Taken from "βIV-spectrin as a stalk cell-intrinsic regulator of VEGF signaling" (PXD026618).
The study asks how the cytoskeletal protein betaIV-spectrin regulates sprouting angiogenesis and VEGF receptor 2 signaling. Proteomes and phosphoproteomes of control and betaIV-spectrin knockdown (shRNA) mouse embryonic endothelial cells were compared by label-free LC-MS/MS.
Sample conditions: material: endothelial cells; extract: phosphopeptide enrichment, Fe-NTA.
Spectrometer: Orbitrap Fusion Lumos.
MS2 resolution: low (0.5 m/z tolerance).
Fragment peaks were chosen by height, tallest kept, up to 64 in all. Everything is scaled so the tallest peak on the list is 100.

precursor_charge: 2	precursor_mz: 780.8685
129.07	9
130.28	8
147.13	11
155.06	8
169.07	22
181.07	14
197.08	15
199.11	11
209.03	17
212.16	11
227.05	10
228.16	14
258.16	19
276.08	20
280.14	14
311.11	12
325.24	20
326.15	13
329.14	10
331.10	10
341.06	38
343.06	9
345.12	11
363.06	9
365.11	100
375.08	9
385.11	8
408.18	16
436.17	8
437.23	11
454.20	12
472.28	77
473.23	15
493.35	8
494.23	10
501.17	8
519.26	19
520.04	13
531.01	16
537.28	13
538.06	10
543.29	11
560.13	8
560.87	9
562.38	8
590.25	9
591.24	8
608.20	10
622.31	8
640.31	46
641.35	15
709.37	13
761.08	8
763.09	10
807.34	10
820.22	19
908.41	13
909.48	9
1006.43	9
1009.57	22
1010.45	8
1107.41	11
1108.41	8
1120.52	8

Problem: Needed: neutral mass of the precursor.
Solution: 1559.722 Da = 2 × (m/z − 1.00728).

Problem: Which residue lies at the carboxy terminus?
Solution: Lysine [K].

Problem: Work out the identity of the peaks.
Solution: [(472.28, "y4"), (640.31, "y6"), (1009.57, "y10-H3PO4"), (276.08, "y2"), (258.16, "y2-H2O"), (209.03, "b2-H2O"), (473.23, "y4 M+1"), (641.35, "y6 M+1"), (709.37, "y7-H3PO4"), (908.41, "y9-H3PO4"), (537.28, "b5-H2O"), (454.20, "b4"), (199.11, "a2"), (437.23, "b4-NH3"), (543.29, "y5"), (1107.41, "y10"), (147.13, "y1"), (807.34, "y7"), (227.05, "b2"), (608.20, "b6-H2O"), (1006.43, "y9"), (909.48, "y9-H3PO4 M+1"), (129.07, "y1-H2O"), (375.08, "y3"), (436.17, "b4-H2O"), (622.31, "y6-H2O"), (1010.45, "y10-H3PO4 M+1"), (1108.41, "y10 M+1")]

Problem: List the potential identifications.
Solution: {"EPVQTAQS[Phospho]PAPVEK": 0.99}

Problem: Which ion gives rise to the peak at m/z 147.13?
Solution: The ion at m/z 147.13 is y1, corresponding to the last residue (K), charge 1+.